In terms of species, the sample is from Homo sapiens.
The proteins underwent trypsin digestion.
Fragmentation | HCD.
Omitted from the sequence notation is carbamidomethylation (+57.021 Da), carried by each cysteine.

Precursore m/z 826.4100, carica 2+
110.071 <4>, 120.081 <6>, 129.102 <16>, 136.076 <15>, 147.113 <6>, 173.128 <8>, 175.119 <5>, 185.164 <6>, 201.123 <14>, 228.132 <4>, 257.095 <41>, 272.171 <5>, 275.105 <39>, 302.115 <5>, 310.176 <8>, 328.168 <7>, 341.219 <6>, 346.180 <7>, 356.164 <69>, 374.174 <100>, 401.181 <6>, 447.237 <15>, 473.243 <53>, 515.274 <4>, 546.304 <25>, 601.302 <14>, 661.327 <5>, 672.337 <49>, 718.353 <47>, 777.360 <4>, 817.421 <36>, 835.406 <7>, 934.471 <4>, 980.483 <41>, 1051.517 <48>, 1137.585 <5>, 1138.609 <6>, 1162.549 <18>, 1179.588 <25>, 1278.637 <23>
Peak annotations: y1 +K 147.113, y2 +Y 310.176, y3 +H 447.237, y4 +V 546.304, y5 +D 661.327, y6 +G 718.353, y7 +V 817.421, y8 +Y 980.483, y9 +A 1051.517, y10 +Q 1179.588, y11 +V 1278.637, b2 +(+42.01)-MT 275.105, b3 +V 374.174, b4 +V 473.243, b5 +Q 601.302, b6 +A 672.337, b7 +Y 835.406, b8 +V 934.471, y1-H2O 129.102, y10-NH3 1162.549, b2-H2O 257.095, b3-H2O 356.164, a3 346.180, TV-CO internal 173.128, TV internal 201.123, VQ internal 228.132, immonium H 110.071, immonium Y 136.076
Shortlist:
  (+42.01)-MTVVQAYVGDVHYK - 0.99
Modified residues: acetylation on the N-terminus; Chemical formula: C75H114N18O22S; Monoisotopic mass: 1650.8076 Da; Precursor mass error: -1.3 ppm; Bond coverage: 12 of 13; From protein: Plasma membrane calcium-transporting ATPase 2 (ATP2B2, Q01814); Organism: Homo sapiens; Neutral mass: 1650.805 Da